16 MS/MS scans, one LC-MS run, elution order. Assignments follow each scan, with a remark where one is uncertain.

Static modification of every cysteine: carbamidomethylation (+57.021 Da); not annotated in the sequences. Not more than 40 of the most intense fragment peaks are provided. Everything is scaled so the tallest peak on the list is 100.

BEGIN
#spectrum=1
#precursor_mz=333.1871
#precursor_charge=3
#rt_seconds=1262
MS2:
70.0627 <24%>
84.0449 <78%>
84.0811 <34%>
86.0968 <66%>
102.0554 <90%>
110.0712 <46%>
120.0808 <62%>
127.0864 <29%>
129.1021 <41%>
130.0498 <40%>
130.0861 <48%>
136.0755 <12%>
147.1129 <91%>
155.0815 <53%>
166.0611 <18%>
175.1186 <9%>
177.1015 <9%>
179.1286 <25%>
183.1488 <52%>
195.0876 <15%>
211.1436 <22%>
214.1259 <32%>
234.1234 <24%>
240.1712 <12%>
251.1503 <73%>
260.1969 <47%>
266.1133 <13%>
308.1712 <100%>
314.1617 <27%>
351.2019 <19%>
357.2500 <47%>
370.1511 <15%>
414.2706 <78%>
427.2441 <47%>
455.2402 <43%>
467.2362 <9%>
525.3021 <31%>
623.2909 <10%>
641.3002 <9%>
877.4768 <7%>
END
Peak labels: {"147.1129": "y1", "260.1969": "y2", "357.2500": "y3", "179.1286": "y3(2+)", "414.2706": "y4", "251.1503": "b2", "308.1712": "b3", "455.2402": "b4", "641.3002": "b6", "129.1021": "y1-H2O", "130.0861": "y1-NH3", "525.3021": "y5-H2O", "623.2909": "b6-H2O", "427.2441": "a4", "127.0864": "internal-GP-CO", "155.0815": "internal-GP", "183.1488": "internal-PI-CO", "195.0876": "internal-HG", "211.1436": "internal-PI", "84.0449": "imm E-H2O", "84.0811": "imm K-NH3", "86.0968": "imm L/I", "102.0554": "imm E", "110.0712": "imm H", "120.0808": "imm F"}
First choice: IHGFEGPIK - almost certain, 99%
Theoretical neutral mass: 996.5393 Da
Observed mass: 996.539 Da

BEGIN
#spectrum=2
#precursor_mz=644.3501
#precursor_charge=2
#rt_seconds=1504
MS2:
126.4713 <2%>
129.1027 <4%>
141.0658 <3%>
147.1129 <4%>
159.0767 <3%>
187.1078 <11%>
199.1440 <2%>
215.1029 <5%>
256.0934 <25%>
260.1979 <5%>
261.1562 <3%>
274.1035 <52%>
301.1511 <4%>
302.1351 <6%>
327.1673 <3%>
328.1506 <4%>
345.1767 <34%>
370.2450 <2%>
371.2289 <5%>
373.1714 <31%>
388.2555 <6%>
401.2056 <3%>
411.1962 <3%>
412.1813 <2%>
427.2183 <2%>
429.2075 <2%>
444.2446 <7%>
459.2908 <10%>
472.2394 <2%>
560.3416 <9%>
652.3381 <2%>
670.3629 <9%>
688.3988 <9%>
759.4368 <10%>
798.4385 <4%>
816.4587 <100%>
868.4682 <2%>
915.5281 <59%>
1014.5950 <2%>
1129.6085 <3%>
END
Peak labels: {"147.1129": "y1", "260.1979": "y2", "388.2555": "y3", "459.2908": "y4", "560.3416": "y5", "688.3988": "y6", "759.4368": "y7", "816.4587": "y8", "915.5281": "y9", "1014.5950": "y10", "159.0767": "b2", "274.1035": "b3", "373.1714": "b4", "472.2394": "b5", "129.1027": "y1-H2O", "370.2450": "y3-H2O", "371.2289": "y3-NH3", "141.0658": "b2-H2O", "256.0934": "b3-H2O", "345.1767": "a4", "444.2446": "a5", "187.1078": "internal-DV-CO", "199.1440": "internal-VV", "215.1029": "internal-DV", "301.1511": "internal-AQT", "302.1351": "internal-SDV", "401.2056": "internal-SDVV", "429.2075": "internal-QTAQ"}
First choice: ASDVVGAQTAQLK - more likely than not, 75%
Observed mass: 1286.686 Da

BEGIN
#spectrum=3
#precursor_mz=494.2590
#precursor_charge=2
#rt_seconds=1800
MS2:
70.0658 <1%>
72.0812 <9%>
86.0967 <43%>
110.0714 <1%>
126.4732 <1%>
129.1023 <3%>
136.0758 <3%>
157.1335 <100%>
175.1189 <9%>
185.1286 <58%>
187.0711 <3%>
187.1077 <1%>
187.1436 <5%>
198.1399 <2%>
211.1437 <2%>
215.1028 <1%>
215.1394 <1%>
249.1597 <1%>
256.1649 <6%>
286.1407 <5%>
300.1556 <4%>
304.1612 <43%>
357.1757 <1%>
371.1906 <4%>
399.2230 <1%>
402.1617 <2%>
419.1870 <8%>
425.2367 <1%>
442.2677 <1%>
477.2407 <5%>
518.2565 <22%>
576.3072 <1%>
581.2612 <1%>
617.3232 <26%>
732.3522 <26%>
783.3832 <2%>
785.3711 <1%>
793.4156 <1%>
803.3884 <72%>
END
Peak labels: {"175.1189": "y1", "304.1612": "y2", "419.1870": "y3", "518.2565": "y4", "617.3232": "y5", "732.3522": "y6", "803.3884": "y7", "185.1286": "b2", "256.1649": "b3", "371.1906": "b4", "402.1617": "y3-NH3", "785.3711": "y7-H2O", "157.1335": "a2", "187.0711": "internal-AD", "187.1077": "internal-DV-CO", "215.1028": "internal-DV", "286.1407": "internal-ADV", "300.1556": "internal-LAD", "399.2230": "internal-LADV", "72.0812": "imm V", "86.0967": "imm L/I"}
First choice: ALADVVDER - almost certain, 99%
Theoretical neutral mass: 986.5033 Da
Observed mass: 986.503 Da

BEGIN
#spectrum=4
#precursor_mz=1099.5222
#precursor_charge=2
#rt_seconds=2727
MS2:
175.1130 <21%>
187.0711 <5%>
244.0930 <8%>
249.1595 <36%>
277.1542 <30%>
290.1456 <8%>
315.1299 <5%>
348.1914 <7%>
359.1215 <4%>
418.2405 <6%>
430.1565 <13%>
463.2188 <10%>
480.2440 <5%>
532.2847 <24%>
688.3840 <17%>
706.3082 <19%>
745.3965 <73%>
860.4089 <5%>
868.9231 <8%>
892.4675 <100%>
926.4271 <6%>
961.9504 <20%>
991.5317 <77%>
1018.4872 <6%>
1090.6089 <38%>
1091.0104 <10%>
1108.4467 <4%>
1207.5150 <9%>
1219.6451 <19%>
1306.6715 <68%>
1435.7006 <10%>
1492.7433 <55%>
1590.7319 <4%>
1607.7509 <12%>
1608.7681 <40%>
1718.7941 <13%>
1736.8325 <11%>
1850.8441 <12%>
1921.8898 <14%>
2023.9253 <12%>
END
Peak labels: {"290.1456": "y2", "418.2405": "y3", "532.2847": "y4", "688.3840": "y6", "745.3965": "y7", "892.4675": "y8", "991.5317": "y9", "1090.6089": "y10", "1219.6451": "y11", "1306.6715": "y12", "1435.7006": "y13", "1492.7433": "y14", "1607.7509": "y15", "1850.8441": "y17", "1921.8898": "y18", "277.1542": "b2", "348.1914": "b3", "463.2188": "b4", "706.3082": "b6", "1108.4467": "b10", "1207.5150": "b11", "2023.9253": "b19", "1590.7319": "y15-NH3", "1718.7941": "y16-NH3", "249.1595": "a2", "1091.0104": "parent-NH3(2+)", "187.0711": "internal-AD", "244.0930": "internal-DQ", "315.1299": "internal-ADQ", "359.1215": "internal-DQD", "430.1565": "internal-ADQD"}
First choice: YLADQDGESEVVFGGVNKDR - almost certain, 99%
Theoretical neutral mass: 2197.0287 Da
Observed mass: 2197.030 Da

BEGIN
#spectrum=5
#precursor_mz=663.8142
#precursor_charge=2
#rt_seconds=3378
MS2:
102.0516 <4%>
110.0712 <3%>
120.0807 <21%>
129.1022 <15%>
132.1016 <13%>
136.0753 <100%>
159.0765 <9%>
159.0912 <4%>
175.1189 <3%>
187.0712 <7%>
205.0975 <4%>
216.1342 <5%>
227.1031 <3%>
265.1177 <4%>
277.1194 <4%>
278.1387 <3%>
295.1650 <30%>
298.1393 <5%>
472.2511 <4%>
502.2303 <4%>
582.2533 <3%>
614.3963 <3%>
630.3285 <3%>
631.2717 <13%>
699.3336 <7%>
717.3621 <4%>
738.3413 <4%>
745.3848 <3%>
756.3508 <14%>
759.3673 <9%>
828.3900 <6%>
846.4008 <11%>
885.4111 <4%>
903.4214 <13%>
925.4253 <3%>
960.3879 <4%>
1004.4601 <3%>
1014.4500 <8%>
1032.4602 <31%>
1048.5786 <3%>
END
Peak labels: {"132.1016": "y1", "295.1650": "y2", "925.4253": "y8", "187.0712": "b2", "699.3336": "b7", "756.3508": "b8", "903.4214": "b9", "1032.4602": "b10", "738.3413": "b8-H2O", "885.4111": "b9-H2O", "1014.4500": "b10-H2O", "159.0765": "a2", "205.0975": "internal-GF", "216.1342": "internal-SK", "227.1031": "internal-PE", "277.1194": "internal-FE", "298.1393": "internal-PEA", "502.2303": "internal-PEAGF", "631.2717": "internal-PEAGFE", "120.0807": "imm F", "136.0753": "imm Y"}
First choice: DASKPEAGFEYL - almost certain, 99%
Theoretical neutral mass: 1325.6139 Da
Observed mass: 1325.614 Da

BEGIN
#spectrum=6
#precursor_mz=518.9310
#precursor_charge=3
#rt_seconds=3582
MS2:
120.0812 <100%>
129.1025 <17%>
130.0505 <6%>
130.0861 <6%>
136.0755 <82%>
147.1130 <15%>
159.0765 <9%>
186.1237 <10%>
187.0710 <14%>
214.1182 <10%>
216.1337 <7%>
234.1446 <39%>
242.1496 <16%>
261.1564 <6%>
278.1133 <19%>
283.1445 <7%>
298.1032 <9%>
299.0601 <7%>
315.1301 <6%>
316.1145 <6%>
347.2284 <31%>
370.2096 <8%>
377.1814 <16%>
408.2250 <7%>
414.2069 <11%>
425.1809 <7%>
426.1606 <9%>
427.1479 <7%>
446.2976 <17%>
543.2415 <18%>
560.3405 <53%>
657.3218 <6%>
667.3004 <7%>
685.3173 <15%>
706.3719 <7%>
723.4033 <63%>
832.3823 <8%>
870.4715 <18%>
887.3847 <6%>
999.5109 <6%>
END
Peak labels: {"147.1130": "y1", "234.1446": "y2", "347.2284": "y3", "446.2976": "y4", "560.3405": "y5", "723.4033": "y6", "870.4715": "y7", "999.5109": "y8", "657.3218": "y11(2+)", "242.1496": "b3", "370.2096": "b4", "685.3173": "b7", "832.3823": "b8", "129.1025": "y1-H2O", "130.0861": "y1-NH3", "216.1337": "y2-H2O", "706.3719": "y6-NH3", "667.3004": "b7-H2O", "159.0765": "internal-GE-CO", "186.1237": "internal-NV-CO", "187.0710": "internal-GE", "214.1182": "internal-NV", "278.1133": "internal-YN", "298.1032": "internal-GEE-H2O", "315.1301": "internal-QGE", "316.1145": "internal-GEE", "377.1814": "internal-YNV", "425.1809": "internal-FYN", "120.0812": "imm F", "136.0755": "imm Y"}
First choice: AGIQGEEFYNVLSK - almost certain, 99%
Theoretical neutral mass: 1553.7726 Da
Observed mass: 1553.771 Da

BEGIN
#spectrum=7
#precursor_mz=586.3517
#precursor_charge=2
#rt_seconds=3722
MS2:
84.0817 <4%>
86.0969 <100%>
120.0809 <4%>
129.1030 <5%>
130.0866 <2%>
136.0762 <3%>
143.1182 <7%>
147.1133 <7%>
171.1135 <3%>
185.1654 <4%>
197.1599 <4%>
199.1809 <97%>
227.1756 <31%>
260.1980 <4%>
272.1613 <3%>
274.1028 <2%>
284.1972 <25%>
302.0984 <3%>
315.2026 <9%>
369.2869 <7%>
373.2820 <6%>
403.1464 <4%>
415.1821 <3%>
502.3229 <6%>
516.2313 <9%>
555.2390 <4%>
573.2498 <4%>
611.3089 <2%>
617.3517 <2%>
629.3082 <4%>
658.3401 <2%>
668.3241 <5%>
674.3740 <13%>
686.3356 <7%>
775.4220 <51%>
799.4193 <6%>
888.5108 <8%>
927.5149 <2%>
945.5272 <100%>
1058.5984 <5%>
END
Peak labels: {"147.1133": "y1", "260.1980": "y2", "373.2820": "y3", "502.3229": "y4", "617.3517": "y5", "674.3740": "y6", "775.4220": "y7", "888.5108": "y8", "945.5272": "y9", "227.1756": "b2", "284.1972": "b3", "799.4193": "b8", "129.1030": "y1-H2O", "130.0866": "y1-NH3", "927.5149": "y9-H2O", "199.1809": "a2", "143.1182": "internal-IG-CO", "171.1135": "internal-IG", "272.1613": "internal-GIT", "274.1028": "internal-TGD", "302.0984": "internal-GDE", "403.1464": "internal-TGDE", "415.1821": "internal-GDEL", "84.0817": "imm K-NH3", "86.0969": "imm L/I"}
First choice: LIGITGDELLK - almost certain, 99%
Theoretical neutral mass: 1170.6860 Da
Observed mass: 1170.689 Da

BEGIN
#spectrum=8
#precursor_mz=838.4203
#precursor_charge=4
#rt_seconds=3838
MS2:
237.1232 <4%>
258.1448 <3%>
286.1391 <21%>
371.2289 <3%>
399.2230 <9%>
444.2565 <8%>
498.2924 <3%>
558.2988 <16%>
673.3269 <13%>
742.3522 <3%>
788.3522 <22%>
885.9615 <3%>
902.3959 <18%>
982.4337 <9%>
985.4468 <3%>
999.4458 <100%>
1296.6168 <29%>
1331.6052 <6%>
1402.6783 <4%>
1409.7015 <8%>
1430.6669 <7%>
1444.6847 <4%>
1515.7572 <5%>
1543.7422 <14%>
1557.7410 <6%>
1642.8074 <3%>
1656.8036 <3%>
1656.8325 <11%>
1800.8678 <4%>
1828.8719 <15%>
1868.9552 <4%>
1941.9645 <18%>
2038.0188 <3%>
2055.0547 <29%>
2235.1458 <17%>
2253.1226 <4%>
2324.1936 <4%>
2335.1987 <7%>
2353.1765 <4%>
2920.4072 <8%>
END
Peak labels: {"444.2565": "y4", "558.2988": "y5", "673.3269": "y6", "788.3522": "y7", "902.3959": "y8", "999.4458": "y9", "1296.6168": "y12", "1409.7015": "y13", "286.1391": "b3", "399.2230": "b4", "498.2924": "b5", "985.4468": "b9", "1828.8719": "b16", "1941.9645": "b17", "2055.0547": "b18", "1642.8074": "y15-NH3", "1868.9552": "y17-H2O", "2038.0188": "b18-NH3", "2235.1458": "b20-H2O", "2335.1987": "b21-NH3", "258.1448": "a3", "371.2289": "a4"}
First choice: ADVLVDENEPPRELNHILPTVPNN(deam)DNPATR - almost certain, 98%
Theoretical neutral mass: 3349.6539 Da
Observed mass: 3349.652 Da

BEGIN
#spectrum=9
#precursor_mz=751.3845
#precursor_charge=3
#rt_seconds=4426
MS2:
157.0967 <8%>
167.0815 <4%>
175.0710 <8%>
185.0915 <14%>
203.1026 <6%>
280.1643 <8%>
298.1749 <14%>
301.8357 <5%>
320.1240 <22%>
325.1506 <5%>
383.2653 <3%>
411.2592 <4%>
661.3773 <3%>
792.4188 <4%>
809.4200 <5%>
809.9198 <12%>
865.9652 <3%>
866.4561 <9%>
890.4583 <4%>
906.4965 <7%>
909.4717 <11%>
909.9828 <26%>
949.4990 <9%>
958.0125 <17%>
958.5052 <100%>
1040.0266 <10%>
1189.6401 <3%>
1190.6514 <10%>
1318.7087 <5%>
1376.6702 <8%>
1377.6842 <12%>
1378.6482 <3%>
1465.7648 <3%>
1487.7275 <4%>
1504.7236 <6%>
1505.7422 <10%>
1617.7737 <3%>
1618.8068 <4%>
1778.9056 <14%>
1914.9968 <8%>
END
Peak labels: {"661.3773": "y5", "792.4188": "y6", "1190.6514": "y10", "1318.7087": "y11", "1465.7648": "y12", "1778.9056": "y15", "203.1026": "b2", "185.0915": "b2-H2O", "298.1749": "b3-H2O"}
First choice: TTISAPSEFQGN(deam)ILMLMNKR - about even, 50%; alternatively TTISAPSEFQ(deam)GNILMLMNKR - less likely, 5%
Observed mass: 2251.132 Da

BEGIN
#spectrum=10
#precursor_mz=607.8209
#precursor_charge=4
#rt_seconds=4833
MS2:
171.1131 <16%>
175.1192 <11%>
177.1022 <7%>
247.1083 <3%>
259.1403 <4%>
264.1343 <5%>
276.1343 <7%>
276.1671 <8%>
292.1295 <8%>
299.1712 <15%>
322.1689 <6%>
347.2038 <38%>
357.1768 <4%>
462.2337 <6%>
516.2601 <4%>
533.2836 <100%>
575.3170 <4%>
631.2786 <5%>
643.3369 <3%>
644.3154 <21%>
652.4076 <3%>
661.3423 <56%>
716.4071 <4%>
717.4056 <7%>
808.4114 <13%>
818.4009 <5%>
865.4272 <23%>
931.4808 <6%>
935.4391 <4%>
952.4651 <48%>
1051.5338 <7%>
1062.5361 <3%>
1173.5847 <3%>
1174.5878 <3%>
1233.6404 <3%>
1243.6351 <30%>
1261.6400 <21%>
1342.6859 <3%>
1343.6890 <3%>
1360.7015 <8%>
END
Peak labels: {"175.1192": "y1", "276.1671": "y2", "462.2337": "y4", "259.1403": "y2-NH3"}
First choice: FDKPNSIHM(ox)QLAKLRNGGETR - less likely, 35%
Observed mass: 2427.254 Da

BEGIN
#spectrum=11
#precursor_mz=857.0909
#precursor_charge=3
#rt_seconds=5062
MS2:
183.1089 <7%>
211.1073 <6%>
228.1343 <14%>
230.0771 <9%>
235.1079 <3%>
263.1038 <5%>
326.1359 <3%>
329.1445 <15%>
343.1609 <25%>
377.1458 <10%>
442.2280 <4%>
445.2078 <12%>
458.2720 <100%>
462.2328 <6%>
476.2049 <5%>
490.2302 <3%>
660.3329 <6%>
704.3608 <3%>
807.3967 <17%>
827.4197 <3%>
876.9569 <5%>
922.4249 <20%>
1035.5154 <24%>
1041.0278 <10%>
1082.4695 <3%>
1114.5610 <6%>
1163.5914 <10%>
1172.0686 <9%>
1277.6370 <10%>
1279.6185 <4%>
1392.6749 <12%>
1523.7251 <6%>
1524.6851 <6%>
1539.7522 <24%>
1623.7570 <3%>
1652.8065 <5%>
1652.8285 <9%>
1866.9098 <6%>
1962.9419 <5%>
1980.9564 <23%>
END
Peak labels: {"458.2720": "y4", "660.3329": "y6", "807.3967": "y7", "922.4249": "y8", "1035.5154": "y9", "1163.5914": "y10", "1277.6370": "y11", "1392.6749": "y12", "1539.7522": "y13", "1652.8285": "y14", "1866.9098": "y16", "1980.9564": "y17", "228.1343": "b2", "343.1609": "b3", "490.2302": "b4", "1962.9419": "y17-H2O", "211.1073": "b2-NH3", "326.1359": "b3-NH3", "462.2328": "a4", "230.0771": "internal-ND", "235.1079": "internal-FS", "263.1038": "internal-DF", "329.1445": "internal-VND", "377.1458": "internal-NDF", "442.2280": "internal-NDVI"}
First choice: LNDFVNDVIFN(deam)NKLDFSDPSVR - highly likely, 85%; alternatively LNDFVNDVIFNN(deam)KLDFSDPSVR - less likely, 15%
Theoretical neutral mass: 2568.2496 Da
Observed mass: 2568.251 Da

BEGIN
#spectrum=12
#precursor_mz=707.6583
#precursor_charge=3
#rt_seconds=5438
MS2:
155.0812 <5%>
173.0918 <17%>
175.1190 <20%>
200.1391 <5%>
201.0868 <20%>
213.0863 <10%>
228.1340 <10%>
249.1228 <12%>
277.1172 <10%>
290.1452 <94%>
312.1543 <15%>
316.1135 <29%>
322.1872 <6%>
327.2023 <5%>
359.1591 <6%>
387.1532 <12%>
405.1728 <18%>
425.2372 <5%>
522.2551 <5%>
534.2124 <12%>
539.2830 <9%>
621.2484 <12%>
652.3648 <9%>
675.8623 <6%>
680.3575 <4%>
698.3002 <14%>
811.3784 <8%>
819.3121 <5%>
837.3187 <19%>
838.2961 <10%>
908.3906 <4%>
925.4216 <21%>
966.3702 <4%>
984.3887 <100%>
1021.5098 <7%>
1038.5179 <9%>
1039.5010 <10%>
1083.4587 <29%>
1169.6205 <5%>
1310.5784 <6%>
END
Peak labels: {"175.1190": "y1", "290.1452": "y2", "405.1728": "y3", "534.2124": "y4", "621.2484": "y5", "837.3187": "y7", "984.3887": "y8", "1083.4587": "y9", "1310.5784": "y11", "201.0868": "b2", "316.1135": "b3", "387.1532": "b4", "698.3002": "b7", "811.3784": "b8", "925.4216": "b9", "1038.5179": "b10", "819.3121": "y7-H2O", "966.3702": "y8-H2O", "908.3906": "b9-NH3", "173.0918": "a2", "200.1391": "internal-LN-CO", "213.0863": "internal-PD", "228.1340": "internal-LN", "249.1228": "internal-FE-CO", "277.1172": "internal-FE", "312.1543": "internal-PDV", "327.2023": "internal-VLN", "425.2372": "internal-PDVL", "539.2830": "internal-PDVLN", "652.3648": "internal-PDVLNL"}
First choice: AEDAPDVLNLVFESSEN(deam)DR - almost certain, 99%
Theoretical neutral mass: 2119.9546 Da
Observed mass: 2119.953 Da

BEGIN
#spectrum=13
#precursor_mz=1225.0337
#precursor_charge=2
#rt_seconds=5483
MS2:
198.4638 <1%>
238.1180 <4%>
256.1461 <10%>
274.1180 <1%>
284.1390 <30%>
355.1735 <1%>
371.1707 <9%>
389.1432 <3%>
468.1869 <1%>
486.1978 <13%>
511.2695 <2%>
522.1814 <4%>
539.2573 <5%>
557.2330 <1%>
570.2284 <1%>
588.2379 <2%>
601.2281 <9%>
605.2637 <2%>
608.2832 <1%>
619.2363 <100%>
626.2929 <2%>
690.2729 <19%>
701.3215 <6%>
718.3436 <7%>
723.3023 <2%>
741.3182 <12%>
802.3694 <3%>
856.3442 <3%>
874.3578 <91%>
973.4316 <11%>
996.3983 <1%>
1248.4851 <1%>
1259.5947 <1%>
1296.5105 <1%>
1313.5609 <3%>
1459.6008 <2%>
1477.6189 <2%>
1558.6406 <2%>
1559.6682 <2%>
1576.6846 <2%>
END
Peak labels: {"522.1814": "y4", "619.2363": "y5", "690.2729": "y6", "874.3578": "y8", "973.4316": "y9", "605.2637": "b6", "718.3436": "b7", "1313.5609": "b12", "601.2281": "y5-H2O", "856.3442": "y8-H2O", "588.2379": "b6-NH3", "701.3215": "b7-NH3", "802.3694": "b8-NH3", "1459.6008": "b13-NH3", "256.1461": "internal-PW-CO", "274.1180": "internal-WS", "284.1390": "internal-PW", "355.1735": "internal-APW", "371.1707": "internal-PWS", "389.1432": "internal-WSD", "486.1978": "internal-PWSD", "539.2573": "internal-PSAPW", "626.2929": "internal-PSAPWS"}
First choice: NAGFTNITSEDYYVPSAPWSDD - highly likely, 90%
Theoretical neutral mass: 2448.0394 Da
Observed mass: 2448.053 Da

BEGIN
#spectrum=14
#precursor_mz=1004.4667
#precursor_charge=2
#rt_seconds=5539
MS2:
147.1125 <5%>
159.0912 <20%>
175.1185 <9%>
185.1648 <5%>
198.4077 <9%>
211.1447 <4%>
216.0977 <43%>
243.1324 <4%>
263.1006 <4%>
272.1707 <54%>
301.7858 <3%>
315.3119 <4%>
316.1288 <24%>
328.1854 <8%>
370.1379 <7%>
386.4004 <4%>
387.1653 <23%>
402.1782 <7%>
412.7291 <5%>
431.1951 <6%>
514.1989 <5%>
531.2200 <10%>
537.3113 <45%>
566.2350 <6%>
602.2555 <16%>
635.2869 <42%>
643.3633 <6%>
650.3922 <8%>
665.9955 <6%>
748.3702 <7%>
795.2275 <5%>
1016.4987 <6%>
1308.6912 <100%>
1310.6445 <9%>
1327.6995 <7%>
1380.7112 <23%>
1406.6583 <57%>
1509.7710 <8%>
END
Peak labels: {"175.1185": "y1", "272.1707": "y2", "635.2869": "y5", "748.3702": "y6", "1406.6583": "y12", "216.0977": "b2", "402.1782": "b3", "531.2200": "b4", "602.2555": "b5", "537.3113": "y5-H3PO4", "650.3922": "y6-H3PO4", "1308.6912": "y12-H3PO4", "514.1989": "b4-NH3", "211.1447": "internal-LP", "243.1324": "internal-EL", "316.1288": "internal-WE", "387.1653": "internal-WEA", "159.0912": "imm W"}
First choice: SQWEAPGFEVELPVS(ph)PR - almost certain, 98%
Theoretical neutral mass: 2006.9139 Da
Observed mass: 2006.919 Da

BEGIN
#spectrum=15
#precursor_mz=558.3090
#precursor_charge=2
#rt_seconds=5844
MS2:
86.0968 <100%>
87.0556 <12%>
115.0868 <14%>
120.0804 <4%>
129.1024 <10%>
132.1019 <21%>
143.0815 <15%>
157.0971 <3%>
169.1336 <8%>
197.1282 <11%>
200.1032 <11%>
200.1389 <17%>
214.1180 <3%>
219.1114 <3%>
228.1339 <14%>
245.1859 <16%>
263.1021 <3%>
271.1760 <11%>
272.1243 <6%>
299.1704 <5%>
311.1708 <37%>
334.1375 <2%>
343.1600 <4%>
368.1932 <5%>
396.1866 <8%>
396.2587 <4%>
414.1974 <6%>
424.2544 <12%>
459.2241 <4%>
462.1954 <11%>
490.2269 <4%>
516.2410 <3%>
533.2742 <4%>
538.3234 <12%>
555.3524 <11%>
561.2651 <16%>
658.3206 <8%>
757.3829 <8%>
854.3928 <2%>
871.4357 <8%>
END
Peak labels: {"132.1019": "y1", "245.1859": "y2", "555.3524": "y5", "143.0815": "b2", "200.1032": "b3", "299.1704": "b4", "414.1974": "b5", "561.2651": "b6", "658.3206": "b7", "757.3829": "b8", "871.4357": "b9", "538.3234": "y5-NH3", "396.1866": "b5-H2O", "854.3928": "b9-NH3", "115.0868": "a2", "271.1760": "a4", "533.2742": "a6", "129.1024": "internal-GV-CO", "157.0971": "internal-GV", "169.1336": "internal-PV-CO", "197.1282": "internal-PV", "200.1389": "internal-NL-CO", "214.1180": "internal-VN", "228.1339": "internal-NL", "263.1021": "internal-DF", "272.1243": "internal-GVD", "311.1708": "internal-PVN", "343.1600": "internal-AGVD", "424.2544": "internal-PVNL", "459.2241": "internal-VDFP", "86.0968": "imm L/I", "87.0556": "imm N", "120.0804": "imm F"}
First choice: AAGVDFPVNLL - almost certain, 99%
Theoretical neutral mass: 1114.6023 Da
Observed mass: 1114.603 Da

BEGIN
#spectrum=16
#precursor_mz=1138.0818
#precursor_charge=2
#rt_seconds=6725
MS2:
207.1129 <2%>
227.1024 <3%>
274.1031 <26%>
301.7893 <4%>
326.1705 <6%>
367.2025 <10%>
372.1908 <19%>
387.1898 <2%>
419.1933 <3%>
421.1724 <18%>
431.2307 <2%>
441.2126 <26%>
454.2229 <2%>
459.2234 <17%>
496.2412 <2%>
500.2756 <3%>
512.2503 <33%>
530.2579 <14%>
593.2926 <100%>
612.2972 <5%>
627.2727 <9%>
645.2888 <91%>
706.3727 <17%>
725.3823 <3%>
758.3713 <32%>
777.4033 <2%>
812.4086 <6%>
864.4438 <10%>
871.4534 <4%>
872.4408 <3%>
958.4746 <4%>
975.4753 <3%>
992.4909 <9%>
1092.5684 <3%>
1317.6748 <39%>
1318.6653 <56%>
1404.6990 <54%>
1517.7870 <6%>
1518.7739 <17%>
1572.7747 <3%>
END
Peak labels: {"367.2025": "y3", "496.2412": "y4", "593.2926": "y5", "706.3727": "y6", "777.4033": "y7", "864.4438": "y8", "992.4909": "y9", "1317.6748": "y12", "1404.6990": "y13", "1517.7870": "y14", "372.1908": "b3", "459.2234": "b4", "530.2579": "b5", "645.2888": "b6", "758.3713": "b7", "871.4534": "b8", "958.4746": "b9", "975.4753": "y9-NH3", "207.1129": "b2-H2O", "441.2126": "b4-H2O", "512.2503": "b5-H2O", "627.2727": "b6-H2O", "431.2307": "a4", "227.1024": "internal-PE", "274.1031": "internal-SAD", "326.1705": "internal-PEV", "387.1898": "internal-SADL", "421.1724": "internal-FSAD", "612.2972": "internal-PEVQSA"}
First choice: (pyro)-ELFSADLLSPEVQSALPEGYK - more likely than not, 75%
Observed mass: 2274.149 Da

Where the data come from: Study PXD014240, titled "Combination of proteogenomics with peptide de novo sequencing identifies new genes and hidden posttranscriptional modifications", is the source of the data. The material is from Sordaria macrospora. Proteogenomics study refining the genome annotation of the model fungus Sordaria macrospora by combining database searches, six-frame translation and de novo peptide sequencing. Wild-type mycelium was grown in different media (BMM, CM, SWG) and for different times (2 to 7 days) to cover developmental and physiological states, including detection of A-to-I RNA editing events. The sample: strain: R19027 (wild type); genotype: wild type; genome: PRJNA391581; material: mycelium; time: 7 days; medium: BMM liquid medium; method: trypsin digestion, pH 8. The protease here was trypsin.